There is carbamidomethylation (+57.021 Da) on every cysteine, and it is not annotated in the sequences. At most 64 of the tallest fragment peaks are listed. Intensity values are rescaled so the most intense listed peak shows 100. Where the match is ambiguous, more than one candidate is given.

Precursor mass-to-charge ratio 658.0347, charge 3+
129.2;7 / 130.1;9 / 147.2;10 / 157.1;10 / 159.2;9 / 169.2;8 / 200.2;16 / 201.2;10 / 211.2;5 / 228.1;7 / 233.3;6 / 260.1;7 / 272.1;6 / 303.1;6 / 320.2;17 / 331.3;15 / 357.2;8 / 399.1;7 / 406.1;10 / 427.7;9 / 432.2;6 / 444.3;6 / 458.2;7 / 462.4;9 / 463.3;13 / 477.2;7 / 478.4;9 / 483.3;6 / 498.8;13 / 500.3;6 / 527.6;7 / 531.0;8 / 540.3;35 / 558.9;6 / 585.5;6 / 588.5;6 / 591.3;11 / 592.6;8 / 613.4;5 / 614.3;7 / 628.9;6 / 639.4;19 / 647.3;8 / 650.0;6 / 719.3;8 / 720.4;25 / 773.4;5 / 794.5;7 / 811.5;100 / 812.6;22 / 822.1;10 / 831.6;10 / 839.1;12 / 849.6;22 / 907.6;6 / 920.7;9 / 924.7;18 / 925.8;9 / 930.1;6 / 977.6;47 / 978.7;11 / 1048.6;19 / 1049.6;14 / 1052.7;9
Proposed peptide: [Carbamyl]-RVGALVGDLAGAEEIFALK (likely, 65%)
Observed mass: 1971.082 Da
Marked peaks:
147.2 y1
260.1 y2
331.3 y3
478.4 y4
591.3 y5
720.4 y6
849.6 y7
920.7 y8
977.6 y9
1048.6 y10
773.4 y15^2+
200.2 b1
540.3 b5
639.4 b6
320.2 b6^2+
811.5 b8
406.1 b8^2+
924.7 b9
498.8 b10^2+
1052.7 b11
130.1 y1-17
794.5 b8-17
907.6 b9-17
812.6 b8 13C
925.8 b9 13C
978.7 y9 13C
1049.6 y10 13C

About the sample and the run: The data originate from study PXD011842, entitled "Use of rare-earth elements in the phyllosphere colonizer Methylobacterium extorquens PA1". The sample derives from Methylorubrum extorquens PA1. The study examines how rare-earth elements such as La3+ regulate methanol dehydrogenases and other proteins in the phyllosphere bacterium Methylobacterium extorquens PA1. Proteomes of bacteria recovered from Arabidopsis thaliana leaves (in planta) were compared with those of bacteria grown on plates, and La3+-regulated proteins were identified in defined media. The protease used was trypsin. The fragmentation method was HCD, and the measurements were made on Orbitrap Fusion. Fragments were measured at unit resolution, so match them within 0.5 m/z.